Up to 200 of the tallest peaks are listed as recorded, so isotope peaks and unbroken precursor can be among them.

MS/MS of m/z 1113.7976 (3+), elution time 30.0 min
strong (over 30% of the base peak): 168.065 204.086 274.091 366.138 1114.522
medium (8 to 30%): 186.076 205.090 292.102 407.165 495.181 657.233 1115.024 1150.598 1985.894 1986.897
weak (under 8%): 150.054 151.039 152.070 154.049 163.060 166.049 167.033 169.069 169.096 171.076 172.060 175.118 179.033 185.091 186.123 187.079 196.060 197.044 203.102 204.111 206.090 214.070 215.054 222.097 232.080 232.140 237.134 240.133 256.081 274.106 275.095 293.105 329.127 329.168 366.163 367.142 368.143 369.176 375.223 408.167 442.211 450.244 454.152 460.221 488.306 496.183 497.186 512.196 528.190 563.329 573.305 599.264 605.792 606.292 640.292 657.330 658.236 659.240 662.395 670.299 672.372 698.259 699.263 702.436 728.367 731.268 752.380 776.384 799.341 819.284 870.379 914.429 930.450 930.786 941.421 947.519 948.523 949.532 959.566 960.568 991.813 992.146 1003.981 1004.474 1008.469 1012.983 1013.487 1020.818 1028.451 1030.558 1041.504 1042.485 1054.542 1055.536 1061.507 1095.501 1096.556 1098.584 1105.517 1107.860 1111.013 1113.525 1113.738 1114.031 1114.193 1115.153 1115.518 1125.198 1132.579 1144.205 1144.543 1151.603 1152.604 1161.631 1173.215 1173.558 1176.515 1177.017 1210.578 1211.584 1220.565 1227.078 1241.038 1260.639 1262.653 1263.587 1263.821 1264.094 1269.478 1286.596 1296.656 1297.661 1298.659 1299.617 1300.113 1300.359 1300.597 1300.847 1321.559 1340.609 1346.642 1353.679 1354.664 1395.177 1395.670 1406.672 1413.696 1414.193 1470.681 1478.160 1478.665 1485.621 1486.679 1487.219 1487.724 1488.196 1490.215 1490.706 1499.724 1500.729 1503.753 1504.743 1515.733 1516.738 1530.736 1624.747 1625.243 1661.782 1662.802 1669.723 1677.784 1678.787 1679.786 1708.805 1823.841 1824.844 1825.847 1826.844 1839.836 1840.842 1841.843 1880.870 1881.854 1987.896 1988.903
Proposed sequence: N(+2391.86)MTLLVEK, probability 90%
PTMs: an N-glycan of composition HexNAc5Hex4Fuc1NeuAc2 on N1; Chemical formula: C133H223N17O78S; Calculated monoisotopic mass: 3338.3727 Da; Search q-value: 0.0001; Neutral mass: 3338.371 Da; Stretches of unproven order: N1-L4, V6-K8
Matched peaks:
oxonium HexNAc-2H2O	168.065
oxonium HexNAc-2H2O iso1	169.069
oxonium HexNAc-H2O	186.076
oxonium HexNAc-H2O iso1	187.079
oxonium HexNAc	204.086
oxonium HexNAc iso1	205.090
oxonium HexNAc iso2	206.090
oxonium NeuAc-H2O	274.091
oxonium NeuAc-H2O iso1	275.095
oxonium NeuAc	292.102
oxonium NeuAc iso1	293.105
oxonium HexHexNAc	366.138
oxonium HexHexNAc iso1	367.142
oxonium HexHexNAc iso2	368.143
y3	375.223
b4-18	442.211
y4	488.306
oxonium HexHexNAcFuc	512.196
oxonium Hex2HexNAc	528.190
b5	573.305
oxonium HexHexNAcNeuAc	657.233
oxonium HexHexNAcNeuAc iso1	658.236
oxonium HexHexNAcNeuAc iso2	659.240
Y0	947.519
Y0 iso1	948.523
Y0 iso2	949.532
Y1	1150.598
Y1 iso1	1151.603
Y1 iso2	1152.604
Y1+Fuc	1296.656
Y1+Fuc iso1	1297.661
Y1+Fuc iso2	1298.659
Y2	1353.679
Y2+Fuc	1499.724
Y2+Fuc iso1	1500.729
Y3	1515.733
Y3 iso1	1516.738
Y4	1677.784
Y4 iso1	1678.787
Y4 iso2	1679.786
Y5	1839.836
Y5 iso1	1840.842
Y5 iso2	1841.843

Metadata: The digesting enzyme was trypsin. Which fragmentation method? HCD.